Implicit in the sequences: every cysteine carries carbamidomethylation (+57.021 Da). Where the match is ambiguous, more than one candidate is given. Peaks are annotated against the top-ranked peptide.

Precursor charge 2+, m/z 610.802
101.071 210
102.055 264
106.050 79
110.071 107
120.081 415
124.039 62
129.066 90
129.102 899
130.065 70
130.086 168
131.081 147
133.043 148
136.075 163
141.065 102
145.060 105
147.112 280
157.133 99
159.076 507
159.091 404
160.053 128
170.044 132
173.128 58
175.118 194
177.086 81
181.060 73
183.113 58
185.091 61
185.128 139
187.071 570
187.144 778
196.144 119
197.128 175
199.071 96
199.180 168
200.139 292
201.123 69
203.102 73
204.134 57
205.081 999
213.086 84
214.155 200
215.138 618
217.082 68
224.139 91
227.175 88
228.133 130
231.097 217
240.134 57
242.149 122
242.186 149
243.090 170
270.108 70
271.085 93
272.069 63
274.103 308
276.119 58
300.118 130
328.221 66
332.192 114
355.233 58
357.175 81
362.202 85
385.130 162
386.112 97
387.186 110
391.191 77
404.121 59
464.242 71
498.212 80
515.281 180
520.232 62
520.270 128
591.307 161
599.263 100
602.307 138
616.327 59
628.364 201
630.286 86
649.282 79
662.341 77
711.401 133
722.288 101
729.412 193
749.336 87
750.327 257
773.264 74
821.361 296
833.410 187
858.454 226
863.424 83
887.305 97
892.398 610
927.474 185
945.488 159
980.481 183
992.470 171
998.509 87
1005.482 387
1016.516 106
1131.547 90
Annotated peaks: 102.055 -> imm E | 187.071 -> y(2)-H2O | 205.081 -> y(2) | 242.186 -> b(2) | 274.103 -> int(GTD) | 276.119 -> y(3) | 387.186 -> int(GTDL) | 464.242 -> b(9)-H2O++ | 515.281 -> b(5) | 628.364 -> b(6) | 711.401 -> b(7)-H2O | 729.412 -> b(7) | 858.454 -> b(8) | 927.474 -> b(9)-H2O | 945.488 -> b(9) | 998.509 -> b(10)-H2O | 1016.516 -> b(10) | 1131.547 -> b(11)
Potential peptides: {"LKGTDLTESADA": "secure"}
Chemical formula: C50H85N13O22; Monoisotopic mass: 1219.5932 Da; Intensity explained: 24%; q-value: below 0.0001

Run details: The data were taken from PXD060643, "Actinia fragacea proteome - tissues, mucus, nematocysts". Species: Actinia fragacea. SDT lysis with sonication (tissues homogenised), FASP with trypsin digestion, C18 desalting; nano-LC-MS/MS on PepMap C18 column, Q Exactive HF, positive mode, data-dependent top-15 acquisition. The digesting enzyme was trypsin. Instrument = Q Exactive HF.